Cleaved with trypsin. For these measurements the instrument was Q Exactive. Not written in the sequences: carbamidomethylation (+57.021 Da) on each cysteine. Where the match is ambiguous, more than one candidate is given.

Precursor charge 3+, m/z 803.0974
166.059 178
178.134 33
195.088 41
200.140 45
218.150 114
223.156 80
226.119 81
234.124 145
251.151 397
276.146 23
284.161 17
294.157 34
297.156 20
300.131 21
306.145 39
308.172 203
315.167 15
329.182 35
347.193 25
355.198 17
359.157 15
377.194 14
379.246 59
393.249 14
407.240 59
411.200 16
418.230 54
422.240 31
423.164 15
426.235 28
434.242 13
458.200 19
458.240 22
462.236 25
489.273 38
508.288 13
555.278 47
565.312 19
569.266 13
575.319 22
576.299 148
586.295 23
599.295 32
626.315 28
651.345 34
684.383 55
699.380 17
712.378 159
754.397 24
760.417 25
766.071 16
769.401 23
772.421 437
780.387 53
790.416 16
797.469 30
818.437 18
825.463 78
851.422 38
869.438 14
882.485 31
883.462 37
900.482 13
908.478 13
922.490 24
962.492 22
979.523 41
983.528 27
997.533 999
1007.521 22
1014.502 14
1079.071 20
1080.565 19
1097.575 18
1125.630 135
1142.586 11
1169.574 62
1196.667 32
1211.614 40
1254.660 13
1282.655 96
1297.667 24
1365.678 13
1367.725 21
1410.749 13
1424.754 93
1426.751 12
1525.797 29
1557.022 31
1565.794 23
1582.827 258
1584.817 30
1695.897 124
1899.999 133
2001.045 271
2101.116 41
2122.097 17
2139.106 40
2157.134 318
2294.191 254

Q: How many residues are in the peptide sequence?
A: It has 25 residues.

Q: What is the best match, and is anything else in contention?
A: IHGVTGFLGTGGNAKPQPVSAAEAK
Confidence: secure

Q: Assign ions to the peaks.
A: internal HG (195.088) | y2-H2O (200.140) | y2 (218.150) | a2 (223.156) | internal PQ (226.119) | b2 (251.151) | internal PVS (284.161) | internal HGV (294.157) | internal GGNA (300.131) | internal TGF (306.145) | b3 (308.172) | internal GVTG (315.167) | y3-H2O (329.182) | y3 (347.193) | internal PVSA (355.198) | internal SAAE (359.157) | a4 (379.246) | b4 (407.240) | y4 (418.230) | internal PQPV (422.240) | internal PVSAA (426.235) | y5 (489.273) | b5 (508.288) | internal PVSAAE (555.278) | b6 (565.312) | y6 (576.299) | a7 (684.383) | b7 (712.378) | y8 (772.421) | a8 (797.469) | b17^2 (818.437) | b8 (825.463) | b9 (882.485) | y9 (900.482) | y10-H2O (979.523) | b10 (983.528) | y10 (997.533) | y23^2 (1079.071) | b12 (1097.575) | y11 (1125.630) | y12 (1196.667) | b13 (1211.614) | a14 (1254.660) | b14 (1282.655) | y14 (1367.725) | b15 (1410.749) | y15 (1424.754) | y16 (1525.797) | y17-NH3 (1565.794) | y17 (1582.827) | y18 (1695.897) | y20 (1899.999) | y21 (2001.045) | y23-H2O (2139.106) | y23 (2157.134) | y24 (2294.191)

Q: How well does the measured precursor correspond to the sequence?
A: The calculated value is m/z 803.0958, and the resulting error is +2.0 ppm.

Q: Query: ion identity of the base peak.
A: What appears at m/z 997.533 is y10, namely the last 10 residues (PQPVSAAEAK), charge 1+.

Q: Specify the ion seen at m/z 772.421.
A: The peak at m/z 772.421 belongs to y8, i.e. the last 8 residues (PVSAAEAK), charge 1+.